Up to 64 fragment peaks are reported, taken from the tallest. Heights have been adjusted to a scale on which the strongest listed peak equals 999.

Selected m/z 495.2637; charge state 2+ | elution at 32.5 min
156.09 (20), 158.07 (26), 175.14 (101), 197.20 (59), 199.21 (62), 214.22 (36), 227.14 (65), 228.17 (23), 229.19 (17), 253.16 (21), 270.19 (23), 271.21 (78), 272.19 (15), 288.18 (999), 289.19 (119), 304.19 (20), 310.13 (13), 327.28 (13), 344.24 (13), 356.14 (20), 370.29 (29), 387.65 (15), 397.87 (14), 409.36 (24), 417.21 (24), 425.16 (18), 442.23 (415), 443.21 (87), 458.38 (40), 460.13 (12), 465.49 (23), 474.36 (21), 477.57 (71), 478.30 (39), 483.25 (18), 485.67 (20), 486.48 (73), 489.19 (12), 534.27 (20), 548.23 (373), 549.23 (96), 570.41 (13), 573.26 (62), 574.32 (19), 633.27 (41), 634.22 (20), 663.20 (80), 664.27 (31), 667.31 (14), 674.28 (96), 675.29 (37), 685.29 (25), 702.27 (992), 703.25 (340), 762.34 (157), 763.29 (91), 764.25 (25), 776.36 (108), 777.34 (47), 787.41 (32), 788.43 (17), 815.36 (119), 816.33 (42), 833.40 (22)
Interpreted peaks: 158.07 y1-NH3, 175.14 y1, 197.20 b2-NH3, 214.22 b2, 270.19 y2-H2O, 271.21 y2-NH3, 288.18 y2, 417.21 y3, 442.23 b4, 443.21 b4 iso1, 548.23 y4, 549.23 y4 iso1, 573.26 b5, 574.32 b5 iso1, 663.20 y5, 664.27 y5 iso1, 674.28 a6, 685.29 b6-NH3, 702.27 b6, 703.25 b6 iso1, 776.36 y6, 777.34 y6 iso1, 787.41 a7, 815.36 b7, 816.33 b7 iso1
Possible peptides:
  GRLDMELR (0.99)
Mods: none | Elemental formula: C40H72N14O13S | Intensity explained: 77% | Protein: Keratin, type II cytoskeletal 79 (Krt79, Q8VED5) | Position in protein: 210-217 | Precursor neutral mass: 988.513 Da | Order taken from the database: G1-R2

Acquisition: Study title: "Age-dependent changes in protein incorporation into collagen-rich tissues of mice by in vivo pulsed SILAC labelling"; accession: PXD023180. The sample was obtained from Mus musculus. Conditions of this sample: treatment: pulsed SILAC heavy lysine diet. The enzyme used for digestion was trypsin. Ion dissociation was performed by CID. Expect fragment mass errors of up to 0.5 m/z.